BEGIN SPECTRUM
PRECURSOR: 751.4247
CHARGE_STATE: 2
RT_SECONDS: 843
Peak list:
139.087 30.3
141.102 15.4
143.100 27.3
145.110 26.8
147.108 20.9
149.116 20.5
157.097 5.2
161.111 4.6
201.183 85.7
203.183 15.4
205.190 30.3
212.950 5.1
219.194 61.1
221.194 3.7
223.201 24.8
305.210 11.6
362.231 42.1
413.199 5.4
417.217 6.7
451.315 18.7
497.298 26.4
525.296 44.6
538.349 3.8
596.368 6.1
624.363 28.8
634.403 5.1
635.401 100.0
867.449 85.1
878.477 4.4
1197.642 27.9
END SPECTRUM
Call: [iTRAQ8plex]-GYVQDPSK[iTRAQ8plex] (confidence 99%)
Mods: an iTRAQ 8-plex tag on the N-terminus and an iTRAQ 8-plex tag on K8
Chemical formula: C53[13C]14H108N16[15N]2O20
Calculated mass: 1500.8398 Da
Matched intensity: 47%
Backbone bonds with an ion: 6 of 7
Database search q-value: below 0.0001
From protein: Apolipoprotein A-I-1-like (A0A3Q1F658)
Location: 201-208
Taxon: Acanthochromis polyacanthus
Stretches of unproven order: Q4-D5
What each peak is: y3 (635.40), b5 (867.45), b2 (525.30), b1 (362.23), b3 (624.36), a2 (497.30), y1 (451.32), whole tag (305.21), a3 (596.37), y5 (878.48), y2 (538.35)

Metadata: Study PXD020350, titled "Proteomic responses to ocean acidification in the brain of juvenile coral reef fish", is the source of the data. In terms of species, the sample is from Acanthochromis polyacanthus. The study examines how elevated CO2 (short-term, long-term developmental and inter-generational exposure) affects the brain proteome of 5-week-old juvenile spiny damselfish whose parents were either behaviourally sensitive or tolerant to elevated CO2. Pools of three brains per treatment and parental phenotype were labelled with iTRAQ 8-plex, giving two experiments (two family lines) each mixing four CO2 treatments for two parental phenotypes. Experimental condition: material: whole brain; time: juvenile, 5 weeks old; extract: protein, tryptic peptides, SCX fractionated; mixed channels: control and elevated CO2 (short-term, long-term, inter-generational) for sensitive and tolerant parental phenotypes. Proteolysis was carried out with trypsin. The mass spectrometer used for acquisition was Q Exactive HF.